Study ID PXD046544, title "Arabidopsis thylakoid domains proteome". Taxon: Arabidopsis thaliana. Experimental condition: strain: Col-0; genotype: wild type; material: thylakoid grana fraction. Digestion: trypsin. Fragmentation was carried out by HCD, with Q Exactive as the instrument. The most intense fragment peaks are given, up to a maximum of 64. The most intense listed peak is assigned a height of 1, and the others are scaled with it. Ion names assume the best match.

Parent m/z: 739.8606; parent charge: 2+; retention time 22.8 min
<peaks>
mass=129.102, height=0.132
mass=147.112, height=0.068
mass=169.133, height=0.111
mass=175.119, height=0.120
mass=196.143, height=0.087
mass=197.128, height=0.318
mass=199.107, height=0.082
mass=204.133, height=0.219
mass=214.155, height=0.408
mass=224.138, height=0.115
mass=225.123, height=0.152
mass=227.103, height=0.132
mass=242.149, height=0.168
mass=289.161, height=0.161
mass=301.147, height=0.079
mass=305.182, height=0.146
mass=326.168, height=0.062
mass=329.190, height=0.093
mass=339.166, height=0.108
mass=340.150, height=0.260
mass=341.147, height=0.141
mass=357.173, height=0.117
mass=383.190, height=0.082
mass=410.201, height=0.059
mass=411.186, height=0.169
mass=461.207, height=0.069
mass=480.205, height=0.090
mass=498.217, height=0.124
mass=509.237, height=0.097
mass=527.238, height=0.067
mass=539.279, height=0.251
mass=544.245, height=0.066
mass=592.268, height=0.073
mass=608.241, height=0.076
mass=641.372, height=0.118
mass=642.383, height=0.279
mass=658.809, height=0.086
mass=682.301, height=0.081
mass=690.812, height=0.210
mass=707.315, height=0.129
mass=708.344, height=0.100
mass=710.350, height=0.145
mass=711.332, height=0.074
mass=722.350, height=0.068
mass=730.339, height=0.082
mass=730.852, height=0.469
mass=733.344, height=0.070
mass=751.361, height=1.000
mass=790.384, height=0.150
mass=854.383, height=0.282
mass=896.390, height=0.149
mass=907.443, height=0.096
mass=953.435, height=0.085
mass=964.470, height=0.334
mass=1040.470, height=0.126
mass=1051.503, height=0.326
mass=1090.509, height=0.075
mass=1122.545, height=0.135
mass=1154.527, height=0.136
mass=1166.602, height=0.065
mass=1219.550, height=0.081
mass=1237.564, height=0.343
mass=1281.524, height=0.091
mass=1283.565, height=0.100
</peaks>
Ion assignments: 147.112 (y1), 204.133 (y2), 305.182 (y3), 539.279 (y5), 751.361 (y7), 907.443 (y8), 964.470 (y9), 1051.503 (y10), 1122.545 (y11), 1237.564 (y12), 242.149 (b2), 357.173 (b3), 129.102 (y1-18), 733.344 (y7-18), 1219.550 (y12-18), 224.138 (b2-18), 225.123 (b2-17), 339.166 (b3-18), 340.150 (b3-17), 410.201 (b4-18), 411.186 (b4-17), 498.217 (b5-17), 710.350 (b7-18), 711.332 (b7-17), 214.155 (a2), 730.852 (parent-18^2), 301.147 (internal SGK[Formyl])
Putative peptide: QLDASGK[Formyl]PDSFTGK, 0.90
PTMs: formylation on K7
Chemical formula: C63H99N17O24
Theoretical neutral mass: 1477.7049 Da
Precursor mass error: +1.2 ppm
Explained intensity: 57%
Cleavages seen: 10 of 13
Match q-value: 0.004
From protein: Oxygen-evolving enhancer protein 1-1, chloroplastic (PSBO1, P23321)
Residues: 217-230
Taxon: Arabidopsis thaliana
Residues the ladder does not order: Q1-L2, P8-D9, S10-F11